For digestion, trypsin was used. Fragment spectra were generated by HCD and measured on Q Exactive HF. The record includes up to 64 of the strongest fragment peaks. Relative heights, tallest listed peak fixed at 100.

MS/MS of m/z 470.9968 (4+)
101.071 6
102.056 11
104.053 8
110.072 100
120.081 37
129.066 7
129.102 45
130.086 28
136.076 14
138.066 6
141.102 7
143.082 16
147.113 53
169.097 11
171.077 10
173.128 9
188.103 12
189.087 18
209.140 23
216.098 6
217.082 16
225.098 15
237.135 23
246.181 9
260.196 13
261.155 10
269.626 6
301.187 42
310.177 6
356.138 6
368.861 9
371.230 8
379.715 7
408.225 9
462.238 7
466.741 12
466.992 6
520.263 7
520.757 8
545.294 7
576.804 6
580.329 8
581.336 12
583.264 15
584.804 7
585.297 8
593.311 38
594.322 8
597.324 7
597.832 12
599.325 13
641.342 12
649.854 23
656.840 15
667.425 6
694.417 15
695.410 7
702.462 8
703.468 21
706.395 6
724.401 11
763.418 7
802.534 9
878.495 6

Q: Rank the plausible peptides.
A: HSMNILNRIQEHFNK
Conf.: secure, 99%
Close rivals: n/a

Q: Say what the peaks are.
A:
110.072	immonium H
147.113	y1
129.102	y1-H2O
593.311	y9^2+
120.081	immonium F
130.086	y1-NH3
649.854	y10^2+
225.098	b2
583.264	b5
641.342	y10-NH3^2+
466.741	precursor-NH3^4+
102.056	immonium E
261.155	y2
408.225	y3
104.053	immonium M
763.418	y12^2+
584.804	y9-NH3^2+
706.395	y11^2+
356.138	b3
466.992	precursor-NH3^4+ M+1
101.071	immonium Q

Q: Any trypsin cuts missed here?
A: The sequence shows 1: after R8.

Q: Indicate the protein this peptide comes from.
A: ATP-dependent RNA helicase DDX19A (Ddx19a, Q61655), residues 446 to 460 (not unique: other genes encoding it, 1).

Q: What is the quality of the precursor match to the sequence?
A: The calculated m/z comes out at 470.9942, for an error of +5.6 ppm.

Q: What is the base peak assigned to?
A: m/z 110.072, ion immonium H, the immonium ion of histidine.